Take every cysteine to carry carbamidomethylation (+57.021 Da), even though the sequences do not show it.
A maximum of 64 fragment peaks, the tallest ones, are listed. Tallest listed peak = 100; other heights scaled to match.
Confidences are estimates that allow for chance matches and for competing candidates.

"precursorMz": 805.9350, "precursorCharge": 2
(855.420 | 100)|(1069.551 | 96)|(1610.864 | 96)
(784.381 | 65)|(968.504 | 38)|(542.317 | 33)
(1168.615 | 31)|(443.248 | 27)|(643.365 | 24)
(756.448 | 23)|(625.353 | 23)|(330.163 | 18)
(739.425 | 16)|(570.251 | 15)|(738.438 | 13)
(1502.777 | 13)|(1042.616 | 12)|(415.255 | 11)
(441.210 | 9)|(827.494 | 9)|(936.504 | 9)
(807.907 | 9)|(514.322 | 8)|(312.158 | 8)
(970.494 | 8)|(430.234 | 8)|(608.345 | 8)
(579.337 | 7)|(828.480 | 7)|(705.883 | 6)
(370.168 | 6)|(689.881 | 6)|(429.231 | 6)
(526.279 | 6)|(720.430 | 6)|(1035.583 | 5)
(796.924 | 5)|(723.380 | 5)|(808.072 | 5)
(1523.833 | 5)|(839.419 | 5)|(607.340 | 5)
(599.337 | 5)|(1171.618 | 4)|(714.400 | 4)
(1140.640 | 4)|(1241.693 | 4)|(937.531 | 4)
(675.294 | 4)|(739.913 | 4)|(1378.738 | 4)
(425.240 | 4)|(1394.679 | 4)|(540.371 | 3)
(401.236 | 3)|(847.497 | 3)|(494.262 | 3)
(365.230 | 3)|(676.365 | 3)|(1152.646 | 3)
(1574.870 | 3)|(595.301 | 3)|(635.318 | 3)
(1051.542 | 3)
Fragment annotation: y7 (855.420), y9 (1069.551), parent (1610.864), y6 (784.381), y8 (968.504), b5 (542.317), y10 (1168.615), b4 (443.248), b6 (643.365), b7 (756.448), b6-H2O (625.353), b3 (330.163), b13^2 (739.425), y5 (570.251), b7-H2O (738.438), a4 (415.255), y4 (441.210), b8 (827.494), a5 (514.322), b3-H2O (312.158), y12^2 (705.883), y3 (370.168), b12^2 (689.881), SEIV internal (429.231), y9-H2O^2 (526.279), parent-H2O^2 (796.924), b11 (1241.693), b12 (1378.738), b4-H2O (425.240), b10-H2O (1152.646), y9-H2O (1051.542)
Possible peptides: {"LSEIVTLAK[hydroxyisobutyryl]EAHVD": 0.90}
Modified residues: hydroxyisobutyrylation on K9
Formula: C71H119N17O25
Precursor error: -0.5 ppm
Bond coverage: 12 of 13
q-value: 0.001
Source protein: Succinate--CoA ligase [ADP-forming] subunit beta, mitochondrial (Sucla2, Q9Z2I9)
Location: 443-456
Species: Mus musculus
Precursor neutral mass: 1609.855 Da
Termini: one end was not made by the enzyme
Order taken from the database: L1-S2

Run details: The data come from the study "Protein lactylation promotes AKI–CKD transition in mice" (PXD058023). Material from Mus musculus was analysed. Conditions of this sample: material: kidney. Protein digestion was performed with trypsin. Note that the instrument was timsTOF Pro. These are deconvoluted peaks, so an ion of higher charge, the precursor included, can appear at its 1+ m/z.